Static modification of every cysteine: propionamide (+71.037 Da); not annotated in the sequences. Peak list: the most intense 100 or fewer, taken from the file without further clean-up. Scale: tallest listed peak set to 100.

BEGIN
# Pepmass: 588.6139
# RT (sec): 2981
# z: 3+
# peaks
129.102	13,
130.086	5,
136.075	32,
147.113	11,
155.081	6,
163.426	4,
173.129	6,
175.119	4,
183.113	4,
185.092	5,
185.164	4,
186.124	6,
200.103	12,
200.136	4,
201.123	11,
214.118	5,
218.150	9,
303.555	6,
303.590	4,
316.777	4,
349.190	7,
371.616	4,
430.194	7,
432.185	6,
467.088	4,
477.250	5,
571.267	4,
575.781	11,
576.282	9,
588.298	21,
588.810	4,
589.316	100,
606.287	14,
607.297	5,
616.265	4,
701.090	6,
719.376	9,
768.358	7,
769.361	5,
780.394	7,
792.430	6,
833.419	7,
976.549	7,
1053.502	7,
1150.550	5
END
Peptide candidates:
#1 ISNDPSPGYNIEQMAK | 99%
Mods: none | Mass error: +0.2 ppm | Explained intensity: 47% | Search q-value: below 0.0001 | Protein's organism: Bos taurus | Neutral mass: 1762.820 Da
Peak annotations:
129.102: y1-H2O
130.086: y1-NH3
136.075: Y immonium
147.113: y1
155.081: int PG
173.129: a2
183.113: b2-H2O
185.092: int PS
201.123: b2
218.150: y2
349.190: y3
430.194: b4
432.185: int PGYN
477.250: y4
575.781: y10^2+
576.282: y10^2+ iso1
606.287: y5
719.376: y6
768.358: b8
769.361: b8 iso1
833.419: y7
1053.502: y9
1150.550: y10

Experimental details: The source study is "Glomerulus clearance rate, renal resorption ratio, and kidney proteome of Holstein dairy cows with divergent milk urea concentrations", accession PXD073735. The sample was prepared from Bos taurus. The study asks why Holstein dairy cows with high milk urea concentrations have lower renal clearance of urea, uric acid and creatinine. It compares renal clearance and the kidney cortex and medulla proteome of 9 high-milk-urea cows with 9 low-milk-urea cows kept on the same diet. Recorded for this sample: strain: German Holstein; material: kidney cortex and medulla; medium: total mixed ration, 15% crude protein. Protease used: trypsin. The experiment used Q Exactive HF as its mass spectrometer.